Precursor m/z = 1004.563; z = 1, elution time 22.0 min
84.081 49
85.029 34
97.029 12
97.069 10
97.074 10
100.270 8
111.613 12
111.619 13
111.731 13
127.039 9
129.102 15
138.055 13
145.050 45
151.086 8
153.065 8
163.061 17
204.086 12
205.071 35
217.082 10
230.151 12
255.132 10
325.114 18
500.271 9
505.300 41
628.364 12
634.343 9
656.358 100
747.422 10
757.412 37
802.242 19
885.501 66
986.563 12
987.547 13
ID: KEIEGVTKT
ID confidence: near certain, 99%
Modifications: none
Formula: C43H77N11O16
Monoisotopic mass: 1003.5550 Da
Explained intensity: 53%
Protein's organism: Homo sapiens
Precursor neutral mass: 1003.556 Da
Residues whose order the peaks leave open: K1-E2, G5-V6
Annotated peaks:
656.358,b6
885.501,b8
84.081,Imm-K-NH3
505.300,y5
757.412,b7
987.547,p-NH3
230.151,a2
628.364,a6
986.563,p-H2O
747.422,y7
634.343,y6
500.271,b4

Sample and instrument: The sample is from Homo sapiens. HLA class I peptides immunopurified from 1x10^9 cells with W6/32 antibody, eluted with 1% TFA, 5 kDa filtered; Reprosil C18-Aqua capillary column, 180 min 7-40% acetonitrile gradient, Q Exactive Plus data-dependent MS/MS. The sample: strain: HMy2.C1R transfected with HLA-B*40:02; material: B lymphoblastoid cells; extract: HLA class I-bound peptides (W6/32 immunoaffinity, acid elution). The analysis was done without digesting the sample with a protease. Ion dissociation was performed by HCD.